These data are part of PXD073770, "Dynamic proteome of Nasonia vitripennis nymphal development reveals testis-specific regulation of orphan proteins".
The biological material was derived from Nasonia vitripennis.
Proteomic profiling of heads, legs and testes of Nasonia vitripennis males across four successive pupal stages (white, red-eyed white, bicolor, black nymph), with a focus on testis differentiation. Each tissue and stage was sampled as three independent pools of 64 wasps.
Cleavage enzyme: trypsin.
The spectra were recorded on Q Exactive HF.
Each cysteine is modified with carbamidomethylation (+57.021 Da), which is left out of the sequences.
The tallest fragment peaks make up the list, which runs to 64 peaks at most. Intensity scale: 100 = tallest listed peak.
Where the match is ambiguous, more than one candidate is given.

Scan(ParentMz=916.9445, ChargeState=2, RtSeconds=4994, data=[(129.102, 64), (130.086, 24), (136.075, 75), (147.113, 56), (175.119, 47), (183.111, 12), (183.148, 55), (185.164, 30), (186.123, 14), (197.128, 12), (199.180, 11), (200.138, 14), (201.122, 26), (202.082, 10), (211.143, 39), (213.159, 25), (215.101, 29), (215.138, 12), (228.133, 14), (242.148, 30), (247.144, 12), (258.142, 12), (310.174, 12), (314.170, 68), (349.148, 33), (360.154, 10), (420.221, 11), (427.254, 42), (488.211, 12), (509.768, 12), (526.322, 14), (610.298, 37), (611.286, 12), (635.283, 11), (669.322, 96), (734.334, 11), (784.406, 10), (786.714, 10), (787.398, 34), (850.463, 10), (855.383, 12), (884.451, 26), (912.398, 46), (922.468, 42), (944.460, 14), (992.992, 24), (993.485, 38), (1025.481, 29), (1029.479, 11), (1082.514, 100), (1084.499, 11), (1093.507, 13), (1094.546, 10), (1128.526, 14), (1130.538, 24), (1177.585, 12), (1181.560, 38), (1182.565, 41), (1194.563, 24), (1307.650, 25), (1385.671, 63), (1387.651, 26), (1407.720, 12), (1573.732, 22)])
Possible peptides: {"FSNVGFVGLGNMGGFMAK": 0.99}
Elemental formula: C83H125N21O22S2 | Monoisotopic mass: 1831.8749 Da | Explained intensity: 36% | Bond coverage: 9 of 17 | Measured neutral mass: 1831.874 Da | Specificity: one end was not made by the enzyme | Residues whose order the peaks leave open: F1-N3, G5-F6, N11-M12, G13-A17
Matched peaks: 1082.514 is y11, 129.102 is y1-H2O, 1385.671 is y14, 147.113 is y1, 912.398 is y9, 1182.565 is y12 isotope, 1181.560 is y12, 610.298 is y6, 349.148 is b3, 1025.481 is y10, 201.122 is y2-NH3, 130.086 is y1-NH3, 200.138 is y2-H2O, 228.133 is GLG internal, 855.383 is y8, 488.211 is b5-NH3, 635.283 is b6-NH3, 734.334 is b7-NH3